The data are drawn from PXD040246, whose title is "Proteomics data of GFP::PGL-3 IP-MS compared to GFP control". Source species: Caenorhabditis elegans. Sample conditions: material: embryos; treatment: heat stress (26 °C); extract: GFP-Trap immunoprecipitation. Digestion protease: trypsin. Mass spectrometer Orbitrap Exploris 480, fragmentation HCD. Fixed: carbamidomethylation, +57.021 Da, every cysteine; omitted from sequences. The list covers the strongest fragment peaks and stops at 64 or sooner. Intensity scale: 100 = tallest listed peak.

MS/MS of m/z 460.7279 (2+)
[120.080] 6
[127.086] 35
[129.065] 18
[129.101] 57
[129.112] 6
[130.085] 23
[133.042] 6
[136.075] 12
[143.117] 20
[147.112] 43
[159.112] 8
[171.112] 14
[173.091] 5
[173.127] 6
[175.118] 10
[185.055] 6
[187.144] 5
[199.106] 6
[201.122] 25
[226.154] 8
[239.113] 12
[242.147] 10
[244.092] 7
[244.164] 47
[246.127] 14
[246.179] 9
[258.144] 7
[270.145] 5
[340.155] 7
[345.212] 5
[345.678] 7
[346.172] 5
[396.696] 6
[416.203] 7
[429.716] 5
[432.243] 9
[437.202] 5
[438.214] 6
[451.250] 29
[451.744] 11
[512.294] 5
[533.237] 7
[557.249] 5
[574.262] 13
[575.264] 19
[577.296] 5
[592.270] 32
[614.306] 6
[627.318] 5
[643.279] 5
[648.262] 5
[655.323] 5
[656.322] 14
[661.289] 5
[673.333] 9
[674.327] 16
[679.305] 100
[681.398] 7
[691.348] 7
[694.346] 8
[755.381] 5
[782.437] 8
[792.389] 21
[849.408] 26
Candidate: AGLSCSTPK (prob. 99%)
Mods: only the fixed ones
Molecular formula: C37H65N11O14S
Calculated mass: 919.4433 Da
Error: -2.2 ppm
Matched intensity: 60%
Backbone bonds with an ion: 8 of 8
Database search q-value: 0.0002
From protein: CENP-C-like protein HCP-4 (hcp-4, G5EDA3)
Fragment assignments:
[120.080] 6 <unassigned>
[127.086] 35 <unassigned>
[129.065] 18 <b2>
[129.101] 57 <y1-H2O>
[129.112] 6 <unassigned>
[130.085] 23 <y1-NH3>
[133.042] 6 <C(cam) immonium>
[136.075] 12 <unassigned>
[143.117] 20 <int GL-CO>
[147.112] 43 <y1>
[159.112] 8 <unassigned>
[171.112] 14 <int GL>
[173.091] 5 <unassigned>
[173.127] 6 <int LS-CO>
[175.118] 10 <unassigned>
[185.055] 6 <unassigned>
[187.144] 5 <unassigned>
[199.106] 6 <int TP>
[201.122] 25 <int LS>
[226.154] 8 <y2-H2O>
[239.113] 12 <unassigned>
[242.147] 10 <b3>
[244.092] 7 <unassigned>
[244.164] 47 <y2>
[246.127] 14 <unassigned>
[246.179] 9 <unassigned>
[258.144] 7 <int GLS>
[270.145] 5 <unassigned>
[340.155] 7 <y6(2+)>
[345.212] 5 <y3>
[345.678] 7 <unassigned>
[346.172] 5 <unassigned>
[396.696] 6 <y7(2+)>
[416.203] 7 <y8-H2O(2+)>
[429.716] 5 <unassigned>
[432.243] 9 <y4>
[437.202] 5 <unassigned>
[438.214] 6 <unassigned>
[451.250] 29 <unassigned>
[451.744] 11 <unassigned>
[512.294] 5 <unassigned>
[533.237] 7 <unassigned>
[557.249] 5 <unassigned>
[574.262] 13 <y5-H2O>
[575.264] 19 <unassigned>
[577.296] 5 <unassigned>
[592.270] 32 <y5>
[614.306] 6 <unassigned>
[627.318] 5 <unassigned>
[643.279] 5 <unassigned>
[648.262] 5 <unassigned>
[655.323] 5 <unassigned>
[656.322] 14 <unassigned>
[661.289] 5 <y6-H2O>
[673.333] 9 <unassigned>
[674.327] 16 <unassigned>
[679.305] 100 <y6>
[681.398] 7 <unassigned>
[691.348] 7 <unassigned>
[694.346] 8 <unassigned>
[755.381] 5 <unassigned>
[782.437] 8 <unassigned>
[792.389] 21 <y7>
[849.408] 26 <y8>